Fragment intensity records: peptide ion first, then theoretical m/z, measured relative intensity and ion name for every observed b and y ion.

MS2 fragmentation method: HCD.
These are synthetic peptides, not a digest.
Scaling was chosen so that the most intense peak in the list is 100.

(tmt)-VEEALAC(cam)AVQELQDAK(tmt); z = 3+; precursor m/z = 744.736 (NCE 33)
329.24 | 3 <b1+>
345.70 | 4 <y4++>
376.28 | 55 <y1+>
402.24 | 1 <y5++>
447.31 | 100 <y2+>
458.28 | 5 <b2+>
562.34 | 98 <y3+>
587.32 | 16 <b3+>
658.36 | 68 <b4+>
690.40 | 93 <y4+>
771.45 | 68 <b5+>
803.48 | 55 <y5+>
842.48 | 78 <b6+>
932.53 | 38 <y6+>
1002.51 | 38 <b7+>
1060.58 | 30 <y7+>
1073.55 | 71 <b8+>
1159.65 | 7 <y8+>
1172.62 | 44 <b9+>
1230.69 | 1 <y9+>
1300.68 | 6 <b10+>
1429.72 | 6 <b11+>
1542.80 | 1 <b12+>

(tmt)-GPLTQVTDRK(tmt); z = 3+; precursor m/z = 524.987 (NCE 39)
266.69 | 100 <y2++>
287.19 | 30 <b1+>
324.21 | 5 <y3++>
374.73 | 5 <y4++>
376.28 | 33 <y1+>
384.24 | 3 <b2+>
424.26 | 5 <y5++>
488.29 | 5 <y6++>
497.33 | 41 <b3+>
532.38 | 16 <y2+>
538.82 | 10 <y7++>
595.36 | 3 <y8++>
598.38 | 25 <b4+>
599.34 | 10 <b9++>
643.89 | 27 <y9++>
726.43 | 33 <b5+>
748.45 | 3 <y4+>
825.50 | 8 <b6+>
847.52 | 3 <y5+>
975.58 | 2 <y6+>
1041.58 | 14 <b8+>
1076.63 | 3 <y7+>

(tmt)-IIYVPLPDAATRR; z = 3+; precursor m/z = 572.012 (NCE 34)
175.12 | 24 <y1+>
252.16 | 2 <y4++>
287.67 | 100 <y5++>
331.22 | 1 <y2+>
343.25 | 16 <b1+>
345.19 | 1 <y6++>
393.71 | 89 <y7++>
432.27 | 3 <y3+>
450.26 | 1 <y8++>
456.34 | 23 <b2+>
498.78 | 35 <y9++>
503.30 | 4 <y4+>
548.32 | 5 <y10++>
574.34 | 13 <y5+>
619.40 | 63 <b3+>
629.85 | 6 <y11++>
686.39 | 13 <y12++>
689.37 | 5 <y6+>
718.47 | 95 <b4+>
770.46 | 8 <b12++>
786.42 | 32 <y7+>
815.52 | 2 <b5+>
899.51 | 2 <y8+>
928.61 | 12 <b6+>
996.56 | 6 <y9+>
1140.69 | 4 <b8+>

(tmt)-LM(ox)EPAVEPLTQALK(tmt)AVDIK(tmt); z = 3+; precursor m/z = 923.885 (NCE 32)
343.25 | 27 <b1+>
376.28 | 27 <y1+>
489.36 | 100 <y2+>
490.29 | 9 <b2+>
566.38 | 9 <y6++>
604.39 | 18 <y3+>
619.33 | 27 <b3+>
658.44 | 18 <y8++>
703.46 | 9 <y4+>
772.99 | 9 <y10++>
774.49 | 27 <y5+>
878.06 | 36 <y12++>
886.49 | 9 <b6+>
942.58 | 9 <y13++>
998.58 | 18 <b14++>
1015.53 | 27 <b7+>
1034.10 | 9 <b15++>
1076.16 | 36 <y16++>
1083.63 | 9 <b16++>
1131.75 | 9 <y6+>
1141.15 | 45 <b17++>

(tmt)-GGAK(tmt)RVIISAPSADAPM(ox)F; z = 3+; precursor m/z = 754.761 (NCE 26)
166.09 | 1 <y1+>
313.12 | 5 <y2+>
410.17 | 67 <y3+>
481.21 | 5 <y4+>
627.43 | 2 <b8++>
670.94 | 2 <b9++>
798.50 | 4 <b12++>
834.02 | 7 <b13++>
891.54 | 71 <b14++>
927.05 | 100 <b15++>
1049.10 | 1 <b17++>

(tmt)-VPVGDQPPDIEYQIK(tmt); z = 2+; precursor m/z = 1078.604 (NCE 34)
329.24 | 100 <b1+>
376.28 | 32 <y1+>
426.29 | 5 <b2+>
489.36 | 16 <y2+>
525.36 | 11 <b3+>
582.38 | 4 <b4+>
617.42 | 13 <y3+>
666.37 | 37 <y9++>
697.41 | 51 <b5+>
780.48 | 23 <y4+>
825.47 | 29 <b6+>
909.52 | 15 <y5+>
914.49 | 20 <y14++>
922.52 | 3 <b7+>
1022.61 | 19 <y6+>
1134.60 | 9 <b9+>
1234.69 | 16 <y8+>
1247.68 | 4 <b10+>
1331.74 | 56 <y9+>
1376.73 | 3 <b11+>
1459.80 | 10 <y10+>
1631.85 | 3 <y12+>
1827.97 | 8 <y14+>